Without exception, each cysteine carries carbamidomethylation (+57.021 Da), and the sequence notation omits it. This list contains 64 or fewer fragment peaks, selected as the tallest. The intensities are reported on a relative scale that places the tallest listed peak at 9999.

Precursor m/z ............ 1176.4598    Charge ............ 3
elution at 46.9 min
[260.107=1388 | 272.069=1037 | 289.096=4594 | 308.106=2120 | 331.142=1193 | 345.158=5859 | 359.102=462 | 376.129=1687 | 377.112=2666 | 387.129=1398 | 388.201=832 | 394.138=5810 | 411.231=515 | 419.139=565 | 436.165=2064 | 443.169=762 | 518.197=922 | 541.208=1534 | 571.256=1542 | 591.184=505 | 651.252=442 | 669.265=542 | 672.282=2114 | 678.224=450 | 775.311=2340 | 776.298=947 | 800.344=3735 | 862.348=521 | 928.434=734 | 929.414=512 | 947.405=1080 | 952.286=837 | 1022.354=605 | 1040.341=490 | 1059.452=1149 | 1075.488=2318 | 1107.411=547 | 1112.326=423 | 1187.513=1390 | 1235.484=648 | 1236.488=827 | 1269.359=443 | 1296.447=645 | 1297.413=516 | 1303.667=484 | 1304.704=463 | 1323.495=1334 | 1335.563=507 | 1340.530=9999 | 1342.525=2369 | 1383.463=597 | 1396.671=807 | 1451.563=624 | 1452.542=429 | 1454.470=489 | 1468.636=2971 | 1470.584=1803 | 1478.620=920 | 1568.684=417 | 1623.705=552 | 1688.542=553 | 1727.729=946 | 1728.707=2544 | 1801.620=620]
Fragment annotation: 394.138: y3, 541.208: y4, 669.265: y5, 1340.530: y12, 1468.636: y13, 1727.729: y15, 345.158: b3, 571.256: b5, 775.311: b7, 862.348: b8, 1296.447: b11, 1383.463: b12, 1235.484: b23 2+, 376.129: y3-H2O, 377.112: y3-NH3, 651.252: y5-H2O, 1323.495: y12-NH3, 260.107: internal CV, 289.096: internal CQ, 308.106: internal FC, 331.142: internal CGI, 388.201: internal CVK, 436.165: internal QFC, 443.169: internal PGGAC, 678.224: internal PEGM[+15.9949]SC
Call: AICPEGM[+15.9949]SCCNSSCGICVKPGGACTQQFCQS (fairly confident)
Monoisotopic mass: 3526.3631 Da | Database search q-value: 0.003 | Protein: Uncharacterized protein (SMACR_01548, A0A8S9A1K7) | Organism: Sordaria macrospora | Cleavage: one end was not made by the enzyme | Residues the ladder does not order: A1-C3, P4-E5, G6-M7, C9-N11, S13-I16, C17-V18, P20-A23, C24-Q26, C29-S31

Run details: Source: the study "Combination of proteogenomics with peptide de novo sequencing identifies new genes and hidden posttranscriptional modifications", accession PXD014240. Sampled organism(s): Sordaria macrospora. The sample: strain: R19027 (wild type); genotype: wild type; genome: PRJNA391581; material: mycelium; time: 7 days; medium: BMM liquid medium; method: trypsin digestion, pH 8. The protein sample was treated with trypsin for digestion.